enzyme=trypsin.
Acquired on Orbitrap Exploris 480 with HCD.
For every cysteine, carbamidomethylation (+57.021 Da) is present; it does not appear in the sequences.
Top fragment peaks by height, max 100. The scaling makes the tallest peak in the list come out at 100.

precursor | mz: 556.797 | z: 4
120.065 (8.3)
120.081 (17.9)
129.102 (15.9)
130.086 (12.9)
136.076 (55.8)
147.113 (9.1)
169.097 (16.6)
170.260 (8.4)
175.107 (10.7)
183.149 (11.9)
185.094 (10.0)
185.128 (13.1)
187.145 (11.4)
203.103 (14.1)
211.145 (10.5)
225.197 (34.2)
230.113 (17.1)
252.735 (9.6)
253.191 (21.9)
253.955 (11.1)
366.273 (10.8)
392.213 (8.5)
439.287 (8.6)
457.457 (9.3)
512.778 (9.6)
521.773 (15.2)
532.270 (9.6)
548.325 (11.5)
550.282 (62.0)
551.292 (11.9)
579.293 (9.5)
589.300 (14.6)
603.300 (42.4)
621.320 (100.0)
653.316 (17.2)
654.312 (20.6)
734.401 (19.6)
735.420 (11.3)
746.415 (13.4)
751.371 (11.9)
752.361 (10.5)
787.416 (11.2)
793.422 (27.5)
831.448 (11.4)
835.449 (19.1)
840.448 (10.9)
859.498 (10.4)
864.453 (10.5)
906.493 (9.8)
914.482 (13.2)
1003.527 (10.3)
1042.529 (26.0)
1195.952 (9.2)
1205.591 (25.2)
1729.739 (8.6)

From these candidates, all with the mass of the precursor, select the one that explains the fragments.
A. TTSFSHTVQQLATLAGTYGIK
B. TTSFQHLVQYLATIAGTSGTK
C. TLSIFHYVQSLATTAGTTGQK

TTSFQHLVQYLATIAGTSGTK, candidate B. Matched b and y ions by option: 2 for A, 13 for B and 2 for C.

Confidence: 99%
Fragment ions:
ion	m/z
Imm-F	120.081
y1-H2O	129.102
y1-NH3	130.086
Imm-Y	136.076
y1	147.113
a2	175.107
b2-H2O	185.094
int. LA	185.128
b2	203.103
int. AGT	230.113
y4	392.213
b9++	521.773
y6-H2O	532.270
y6	550.282
b10++	603.300
y7	621.320
y8	734.401
b14-H2O++	793.422
y9	835.449
y10	906.493
b8	914.482
b9	1042.529
b10	1205.591